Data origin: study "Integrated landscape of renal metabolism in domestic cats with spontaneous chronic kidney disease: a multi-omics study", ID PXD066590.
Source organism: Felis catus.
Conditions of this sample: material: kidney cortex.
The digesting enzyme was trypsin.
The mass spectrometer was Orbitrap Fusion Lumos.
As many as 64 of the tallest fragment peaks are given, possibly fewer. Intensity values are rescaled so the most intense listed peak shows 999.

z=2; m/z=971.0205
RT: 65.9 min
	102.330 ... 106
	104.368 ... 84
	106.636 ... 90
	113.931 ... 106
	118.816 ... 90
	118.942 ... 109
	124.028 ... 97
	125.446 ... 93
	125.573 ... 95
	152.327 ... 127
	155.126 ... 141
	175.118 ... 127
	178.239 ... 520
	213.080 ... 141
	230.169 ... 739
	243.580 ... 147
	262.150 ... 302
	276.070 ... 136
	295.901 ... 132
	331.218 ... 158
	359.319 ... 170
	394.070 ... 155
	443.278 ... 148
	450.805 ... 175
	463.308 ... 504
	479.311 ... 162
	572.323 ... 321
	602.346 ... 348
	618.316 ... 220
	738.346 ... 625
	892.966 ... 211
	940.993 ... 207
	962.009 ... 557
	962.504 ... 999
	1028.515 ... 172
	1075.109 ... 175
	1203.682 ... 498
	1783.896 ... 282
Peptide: (+229.16)-TYEDVK(+229.16)ENLESR
Match confidence: good
Elemental formula: C78[13C]8H139N19[15N]2O29
Monoisotopic mass: 1940.0257 Da
Matched intensity: 48%
Bonds covered: 5 of 11
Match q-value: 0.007
Neutral mass: 1940.026 Da
Residues whose order the peaks leave open: Y2-D4, V5-E7, N8-E10
Assignments: y1 (175.118), intact tag (230.169), y2 (262.150), b1 (331.218), y8^2 (602.346), y5 (618.316), b4 (738.346), prec-H2O^2 (962.009), prec-NH3^2 (962.504), y8 (1203.682)